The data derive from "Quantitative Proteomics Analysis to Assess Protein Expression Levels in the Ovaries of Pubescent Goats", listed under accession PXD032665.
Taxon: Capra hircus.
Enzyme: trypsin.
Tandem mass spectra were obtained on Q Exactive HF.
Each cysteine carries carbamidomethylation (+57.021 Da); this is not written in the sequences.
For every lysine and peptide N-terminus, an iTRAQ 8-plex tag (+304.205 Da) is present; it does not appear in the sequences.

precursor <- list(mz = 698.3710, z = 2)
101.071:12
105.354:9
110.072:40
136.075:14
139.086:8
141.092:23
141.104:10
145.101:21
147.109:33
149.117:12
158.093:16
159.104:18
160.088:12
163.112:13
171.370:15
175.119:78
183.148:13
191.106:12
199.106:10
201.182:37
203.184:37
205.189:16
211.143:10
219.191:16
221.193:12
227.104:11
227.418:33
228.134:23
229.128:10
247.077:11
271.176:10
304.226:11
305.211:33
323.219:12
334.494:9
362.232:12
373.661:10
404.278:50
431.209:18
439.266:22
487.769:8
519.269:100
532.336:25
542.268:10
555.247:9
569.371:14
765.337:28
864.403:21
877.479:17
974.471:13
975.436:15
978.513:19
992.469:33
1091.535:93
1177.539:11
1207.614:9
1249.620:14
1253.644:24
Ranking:
- VQVMDACLR: 95%
PTMs: only the fixed ones; Formula: C51[13C]7H102N17[15N]O17S2; Theoretical neutral mass: 1394.7317 Da; Cleavages seen: 5 of 8; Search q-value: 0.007; Neutral mass: 1394.727 Da
Ion assignments: 175.119: y1; 519.269: y4; 765.337: y6; 864.403: y7; 992.469: y8; 404.278: b1; 532.336: b2; 877.479: b5; 158.093: y1-NH3; 271.176: y2-NH3; 431.209: y3-NH3; 974.471: y8-H2O; 975.436: y8-NH3; 1091.535: b7-NH3; 228.134: internal QV; 101.071: immonium Q; 305.211: tag ion